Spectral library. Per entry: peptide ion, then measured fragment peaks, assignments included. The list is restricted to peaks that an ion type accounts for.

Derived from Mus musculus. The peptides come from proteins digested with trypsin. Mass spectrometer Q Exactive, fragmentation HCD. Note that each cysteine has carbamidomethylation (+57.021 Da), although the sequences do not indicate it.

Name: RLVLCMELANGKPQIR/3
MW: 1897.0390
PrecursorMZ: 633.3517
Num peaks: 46
133.042 6 C(cam) immonium
175.118 13 y1
186.123 13 internal GK
257.160 4 y4(2+)
261.089 9 internal ME
288.201 3 y2
321.206 2 y5(2+)
321.690 8 b5(2+)
349.716 4 y6(2+)
369.260 6 b3
387.210 2 b6(2+)
398.226 3 y7-17(2+)
406.738 11 y7(2+)
416.259 2 y3
421.119 4 internal CME
433.744 2 y8-17(2+)
442.257 13 y8(2+)
451.729 14 b7(2+)
482.343 18 b4
496.285 6 y4-17
498.801 11 y9(2+)
508.273 4 b8(2+)
513.313 100 y4
627.679 29 precursor-17(3+)
629.318 2 b11(2+)
641.409 8 y5
642.372 32 b5
698.428 34 y6
745.414 7 a6
773.413 30 b6
795.445 10 y7-17
812.470 52 y7
866.482 12 y8-17
874.458 9 a7
883.507 43 y8
902.454 85 b7
979.567 5 y9-17
987.544 4 a8
996.590 14 y9
1015.539 24 b8
1058.574 6 a9
1086.574 20 b9
1125.629 5 y10
1200.621 10 b10
1256.662 2 y11
1257.643 9 b11
Estimated probability: 0.99